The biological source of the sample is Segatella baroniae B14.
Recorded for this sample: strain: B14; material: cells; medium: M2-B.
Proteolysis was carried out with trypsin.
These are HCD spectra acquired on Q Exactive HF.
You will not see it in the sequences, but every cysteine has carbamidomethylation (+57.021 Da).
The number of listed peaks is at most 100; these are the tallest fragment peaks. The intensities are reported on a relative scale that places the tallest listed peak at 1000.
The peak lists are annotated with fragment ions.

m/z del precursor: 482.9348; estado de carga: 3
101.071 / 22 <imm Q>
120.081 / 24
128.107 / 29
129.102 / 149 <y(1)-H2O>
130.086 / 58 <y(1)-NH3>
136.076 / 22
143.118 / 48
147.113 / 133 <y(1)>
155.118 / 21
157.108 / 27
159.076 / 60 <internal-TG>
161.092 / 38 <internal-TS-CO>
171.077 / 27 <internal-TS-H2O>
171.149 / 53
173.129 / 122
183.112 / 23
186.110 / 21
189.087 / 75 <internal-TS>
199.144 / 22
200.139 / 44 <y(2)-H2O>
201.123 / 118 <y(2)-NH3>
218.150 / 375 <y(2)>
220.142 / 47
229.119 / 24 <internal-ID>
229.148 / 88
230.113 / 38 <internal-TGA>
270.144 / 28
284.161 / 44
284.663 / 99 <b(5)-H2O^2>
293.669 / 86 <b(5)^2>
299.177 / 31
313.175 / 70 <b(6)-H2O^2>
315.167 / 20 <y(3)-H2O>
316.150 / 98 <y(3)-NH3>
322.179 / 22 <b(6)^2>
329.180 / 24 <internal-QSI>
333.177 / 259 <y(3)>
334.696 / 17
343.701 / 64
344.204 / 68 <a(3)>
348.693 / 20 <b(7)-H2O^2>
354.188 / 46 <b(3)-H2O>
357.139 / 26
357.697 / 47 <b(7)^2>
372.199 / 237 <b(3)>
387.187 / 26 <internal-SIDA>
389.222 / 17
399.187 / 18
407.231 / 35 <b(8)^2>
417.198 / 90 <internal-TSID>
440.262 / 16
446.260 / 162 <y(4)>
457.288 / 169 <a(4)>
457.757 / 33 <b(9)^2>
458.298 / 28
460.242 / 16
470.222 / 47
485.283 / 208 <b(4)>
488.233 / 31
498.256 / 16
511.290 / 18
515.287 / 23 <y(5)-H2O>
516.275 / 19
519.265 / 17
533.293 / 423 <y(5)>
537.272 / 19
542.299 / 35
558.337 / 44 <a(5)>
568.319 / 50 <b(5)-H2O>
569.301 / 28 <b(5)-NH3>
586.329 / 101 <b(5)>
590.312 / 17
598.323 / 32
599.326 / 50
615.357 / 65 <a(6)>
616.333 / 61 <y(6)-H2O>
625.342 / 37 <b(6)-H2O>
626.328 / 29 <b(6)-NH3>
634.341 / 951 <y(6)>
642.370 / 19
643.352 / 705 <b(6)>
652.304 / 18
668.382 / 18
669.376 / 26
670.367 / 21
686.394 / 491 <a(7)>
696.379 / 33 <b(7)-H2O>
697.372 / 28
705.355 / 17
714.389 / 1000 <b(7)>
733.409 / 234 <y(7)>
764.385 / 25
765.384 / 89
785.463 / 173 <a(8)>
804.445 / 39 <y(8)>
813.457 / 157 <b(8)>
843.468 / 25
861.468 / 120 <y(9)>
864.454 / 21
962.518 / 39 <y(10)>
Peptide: RQSITGAVTSIDAK (prob. 99%)
Calculated mass: 1445.7838 Da | Mass error: -0.9 ppm | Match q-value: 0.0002 | Protein: Putative RagA protein (PBR_0001, D8DXH1) | Location: 107-120 | Protein's organism: Segatella baroniae | Precursor neutral mass: 1445.783 Da